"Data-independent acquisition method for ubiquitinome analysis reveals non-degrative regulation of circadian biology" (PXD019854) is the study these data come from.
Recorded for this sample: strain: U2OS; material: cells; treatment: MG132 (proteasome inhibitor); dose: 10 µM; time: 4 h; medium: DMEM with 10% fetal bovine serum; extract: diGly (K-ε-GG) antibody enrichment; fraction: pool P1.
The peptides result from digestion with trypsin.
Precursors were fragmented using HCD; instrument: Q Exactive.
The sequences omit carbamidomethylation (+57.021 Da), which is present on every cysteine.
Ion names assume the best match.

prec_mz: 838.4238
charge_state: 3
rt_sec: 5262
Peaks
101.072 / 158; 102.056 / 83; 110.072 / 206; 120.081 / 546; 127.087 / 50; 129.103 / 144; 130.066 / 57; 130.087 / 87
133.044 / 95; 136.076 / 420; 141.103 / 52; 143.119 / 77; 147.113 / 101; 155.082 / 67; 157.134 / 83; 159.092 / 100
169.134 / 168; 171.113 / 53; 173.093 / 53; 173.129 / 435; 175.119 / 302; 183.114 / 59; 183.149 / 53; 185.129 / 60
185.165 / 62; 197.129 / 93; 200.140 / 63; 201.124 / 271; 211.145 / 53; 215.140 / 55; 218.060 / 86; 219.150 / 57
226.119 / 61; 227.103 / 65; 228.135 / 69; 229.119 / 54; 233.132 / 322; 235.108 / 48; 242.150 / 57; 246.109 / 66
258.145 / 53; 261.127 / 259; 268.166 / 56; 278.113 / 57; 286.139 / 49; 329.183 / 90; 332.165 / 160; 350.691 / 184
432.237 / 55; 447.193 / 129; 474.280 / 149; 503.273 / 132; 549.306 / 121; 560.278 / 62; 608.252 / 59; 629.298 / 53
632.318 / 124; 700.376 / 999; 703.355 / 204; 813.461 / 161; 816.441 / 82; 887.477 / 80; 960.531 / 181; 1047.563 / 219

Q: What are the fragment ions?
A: 175.119 is y1 +R, 474.280 is y3 +GK[+114.0429], 700.376 is y5 +PE, 350.691 is y5 2+, 813.461 is y6 +I, 960.531 is y7 +F, 1047.563 is y8 +S, 261.127 is b2 +M[+15.9949]L, 332.165 is b3 +A, 447.193 is b4 +D, 560.278 is b5 +L, 197.129 is b2-CH4SO, 268.166 is b3-CH4SO, 629.298 is b6-H2O, 233.132 is a2, 157.134 is internal LA-CO, 173.129 is internal LS-CO, 183.114 is internal LS-H2O, 183.149 is internal IP-CO, 185.129 is internal LA, 200.140 is internal NL-CO, 201.124 is internal LS, 211.145 is internal IP, 218.060 is internal GC, 227.103 is internal PE, 228.135 is internal NL, 229.119 is internal DL, 235.108 is internal SF, 278.113 is internal YN, 102.056 is E immonium, 120.081 is F immonium, 133.044 is C(cam) immonium, 136.076 is Y immonium

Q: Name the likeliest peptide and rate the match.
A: M[+15.9949]LADLSLVGCYNLSFIPEGK[+114.0429]R
Probability correct: 99%
Other candidates: none found

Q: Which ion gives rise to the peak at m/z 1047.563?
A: The peak at m/z 1047.563 is y8: the last 8 residues (SFIPEGKR), charge 1+.